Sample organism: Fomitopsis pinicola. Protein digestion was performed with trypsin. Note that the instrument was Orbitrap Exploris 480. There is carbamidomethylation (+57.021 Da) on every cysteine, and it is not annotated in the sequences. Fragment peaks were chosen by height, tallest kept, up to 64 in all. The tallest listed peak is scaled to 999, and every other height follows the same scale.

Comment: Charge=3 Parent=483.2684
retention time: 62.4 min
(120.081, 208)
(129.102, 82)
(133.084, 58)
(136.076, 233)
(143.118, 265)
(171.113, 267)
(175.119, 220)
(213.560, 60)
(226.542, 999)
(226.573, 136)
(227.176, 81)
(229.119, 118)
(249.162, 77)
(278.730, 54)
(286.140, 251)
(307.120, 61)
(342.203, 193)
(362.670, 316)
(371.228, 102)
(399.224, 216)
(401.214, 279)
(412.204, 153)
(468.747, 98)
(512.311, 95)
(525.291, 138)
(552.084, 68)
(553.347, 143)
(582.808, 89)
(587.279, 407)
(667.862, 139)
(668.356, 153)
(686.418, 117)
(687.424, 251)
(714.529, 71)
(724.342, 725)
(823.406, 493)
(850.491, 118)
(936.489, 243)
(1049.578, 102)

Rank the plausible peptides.
IGLDLLVHGEPER [0.99]

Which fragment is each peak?
y6 = 724.34; y7 = 823.41; y5 = 587.28; y6 2+ = 362.67; y3 = 401.21; b2 = 171.11; a2 = 143.12; int GLD = 286.14; y8 = 936.49; y1 = 175.12; b4 = 399.22; int LDL = 342.20; y7 2+ = 412.20; y12 2+ = 667.86; y9 2+ = 525.29; int LD = 229.12; a4 = 371.23; y9 = 1049.58; y8 2+ = 468.75; b5 = 512.31; y10 2+ = 582.81; int LL = 227.18